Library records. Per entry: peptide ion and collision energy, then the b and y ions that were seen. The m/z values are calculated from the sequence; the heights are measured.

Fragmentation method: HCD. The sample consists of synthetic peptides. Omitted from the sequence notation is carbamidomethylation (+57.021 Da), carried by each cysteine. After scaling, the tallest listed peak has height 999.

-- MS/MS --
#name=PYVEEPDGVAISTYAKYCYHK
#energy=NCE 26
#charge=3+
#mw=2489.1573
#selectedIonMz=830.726
m/z 147.113 (I 18) "y1"
m/z 261.123 (I 252) "b2"
m/z 284.172 (I 12) "y2"
m/z 360.192 (I 117) "b3"
m/z 489.234 (I 56) "b4"
m/z 618.277 (I 96) "b5"
m/z 717.348 (I 15) "y11 2+"
m/z 752.866 (I 16) "y12 2+"
m/z 770.329 (I 14) "y5"
m/z 802.401 (I 34) "y13 2+"
m/z 830.911 (I 999) "y14 2+"
m/z 898.424 (I 18) "y6"
m/z 936.951 (I 436) "y16 2+"
m/z 969.461 (I 15) "y7"
m/z 1001.472 (I 124) "y17 2+"
m/z 1057.484 (I 69) "b10"
m/z 1065.994 (I 200) "y18 2+"
m/z 1115.528 (I 317) "y19 2+"
m/z 1132.524 (I 15) "y8"
m/z 1197.060 (I 47) "y20 2+"
m/z 1233.572 (I 16) "y9"
m/z 1320.604 (I 41) "y10"

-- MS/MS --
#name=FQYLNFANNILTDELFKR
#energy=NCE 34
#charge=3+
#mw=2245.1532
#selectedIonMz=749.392
m/z 175.119 (I 225) "y1"
m/z 276.134 (I 999) "b2"
m/z 303.214 (I 72) "y2"
m/z 346.708 (I 12) "y5 2+"
m/z 404.222 (I 7) "y6 2+"
m/z 439.198 (I 219) "b3"
m/z 450.282 (I 106) "y3"
m/z 454.745 (I 35) "y7 2+"
m/z 511.287 (I 46) "y8 2+"
m/z 552.282 (I 17) "b4"
m/z 563.366 (I 114) "y4"
m/z 567.830 (I 8) "y9 2+"
m/z 624.851 (I 20) "y10 2+"
m/z 666.325 (I 37) "b5"
m/z 681.872 (I 51) "y11 2+"
m/z 692.409 (I 293) "y5"
m/z 717.391 (I 75) "y12 2+"
m/z 790.925 (I 51) "y13 2+"
m/z 807.436 (I 169) "y6"
m/z 813.393 (I 29) "b6"
m/z 847.947 (I 82) "y14 2+"
m/z 884.430 (I 11) "b7"
m/z 904.489 (I 44) "y15 2+"
m/z 908.484 (I 518) "y7"
m/z 986.020 (I 46) "y16 2+"
m/z 998.473 (I 12) "b8"
m/z 1021.568 (I 723) "y8"
m/z 1112.516 (I 17) "b9"
m/z 1134.652 (I 150) "y9"
m/z 1248.695 (I 110) "y10"
m/z 1362.738 (I 147) "y11"
m/z 1433.775 (I 114) "y12"
m/z 1580.843 (I 32) "y13"
m/z 1694.886 (I 17) "y14"

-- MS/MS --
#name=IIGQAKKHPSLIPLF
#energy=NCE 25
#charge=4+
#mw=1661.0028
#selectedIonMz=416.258
m/z 166.086 (I 611) "y1"
m/z 227.175 (I 71) "b2"
m/z 279.170 (I 22) "y2"
m/z 284.197 (I 9) "b3"
m/z 370.245 (I 45) "b7 2+"
m/z 376.223 (I 8) "y3"
m/z 391.908 (I 33) "b11 3+"
m/z 429.603 (I 193) "b12 3+"
m/z 460.278 (I 5) "y12 3+"
m/z 461.954 (I 25) "b13 3+"
m/z 530.817 (I 238) "b10 2+"
m/z 587.359 (I 284) "b11 2+"
m/z 643.901 (I 999) "b12 2+"
m/z 692.427 (I 19) "b13 2+"
m/z 876.541 (I 10) "b8"
m/z 1060.626 (I 31) "b10"

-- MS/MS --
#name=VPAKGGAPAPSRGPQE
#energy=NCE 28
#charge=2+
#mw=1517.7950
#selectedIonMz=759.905
m/z 197.128 (I 131) "b2"
m/z 268.166 (I 109) "b3"
m/z 373.172 (I 29) "y3"
m/z 396.261 (I 311) "b4"
m/z 430.193 (I 26) "y4"
m/z 453.282 (I 111) "b5"
m/z 510.303 (I 73) "b6"
m/z 545.312 (I 12) "b12 2+"
m/z 573.823 (I 14) "b13 2+"
m/z 581.341 (I 743) "b7"
m/z 586.294 (I 8) "y5"
m/z 622.349 (I 16) "b14 2+"
m/z 626.326 (I 384) "y13 2+"
m/z 661.844 (I 156) "y14 2+"
m/z 673.326 (I 11) "y6"
m/z 678.393 (I 20) "b8"
m/z 686.378 (I 152) "b15 2+"
m/z 710.371 (I 960) "y15 2+"
m/z 749.430 (I 141) "b9"
m/z 770.379 (I 219) "y7"
m/z 841.416 (I 29) "y8"
m/z 846.483 (I 10) "b10"
m/z 938.469 (I 999) "y9"
m/z 1009.506 (I 82) "y10"
m/z 1066.528 (I 161) "y11"
m/z 1089.616 (I 26) "b12"
m/z 1123.549 (I 579) "y12"
m/z 1146.638 (I 10) "b13"
m/z 1251.644 (I 40) "y13"
m/z 1322.681 (I 102) "y14"

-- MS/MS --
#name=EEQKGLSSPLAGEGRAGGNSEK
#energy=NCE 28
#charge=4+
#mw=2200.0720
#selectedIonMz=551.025
m/z 147.113 (I 24) "y1"
m/z 259.092 (I 22) "b2"
m/z 378.183 (I 37) "y12 3+"
m/z 430.211 (I 25) "b8 2+"
m/z 438.220 (I 86) "y9 2+"
m/z 448.229 (I 871) "y14 3+"
m/z 477.230 (I 86) "y4"
m/z 477.239 (I 86) "y15 3+"
m/z 478.738 (I 26) "b9 2+"
m/z 502.741 (I 47) "y10 2+"
m/z 506.250 (I 16) "y16 3+"
m/z 531.252 (I 488) "y11 2+"
m/z 535.280 (I 18) "b10 2+"
m/z 566.771 (I 999) "y12 2+"
m/z 605.650 (I 12) "y19 3+"
m/z 623.313 (I 390) "y13 2+"
m/z 648.336 (I 24) "y20 3+"
m/z 671.839 (I 656) "y14 2+"
m/z 685.352 (I 40) "b6"
m/z 715.355 (I 92) "y15 2+"
m/z 758.871 (I 50) "y16 2+"
m/z 772.384 (I 30) "b7"
m/z 859.416 (I 89) "b8"

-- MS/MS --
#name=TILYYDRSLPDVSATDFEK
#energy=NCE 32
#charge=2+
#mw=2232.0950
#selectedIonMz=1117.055
m/z 147.113 (I 376) "y1"
m/z 215.139 (I 591) "b2"
m/z 276.155 (I 363) "y2"
m/z 328.223 (I 411) "b3"
m/z 423.224 (I 795) "y3"
m/z 491.286 (I 96) "b4"
m/z 538.251 (I 376) "y4"
m/z 639.298 (I 374) "y5"
m/z 669.340 (I 9) "b11 2+"
m/z 710.336 (I 237) "y6"
m/z 718.875 (I 41) "b12 2+"
m/z 732.870 (I 215) "y13 2+"
m/z 762.391 (I 41) "b13 2+"
m/z 769.377 (I 43) "b6"
m/z 790.384 (I 40) "y14 2+"
m/z 797.368 (I 498) "y7"
m/z 871.915 (I 45) "y15 2+"
m/z 896.436 (I 452) "y8"
m/z 925.478 (I 117) "b7"
m/z 953.447 (I 83) "y16 2+"
m/z 1009.989 (I 180) "y17 2+"
m/z 1011.463 (I 70) "y9"
m/z 1012.510 (I 132) "b8"
m/z 1108.516 (I 999) "y10"
m/z 1125.594 (I 847) "b9"
m/z 1221.600 (I 39) "y11"
m/z 1222.647 (I 92) "b10"
m/z 1308.632 (I 53) "y12"
m/z 1337.674 (I 596) "b11"
m/z 1436.742 (I 230) "b12"
m/z 1464.733 (I 67) "y13"
m/z 1523.774 (I 78) "b13"
m/z 1594.811 (I 43) "b14"
m/z 1695.859 (I 33) "b15"
m/z 1810.886 (I 84) "b16"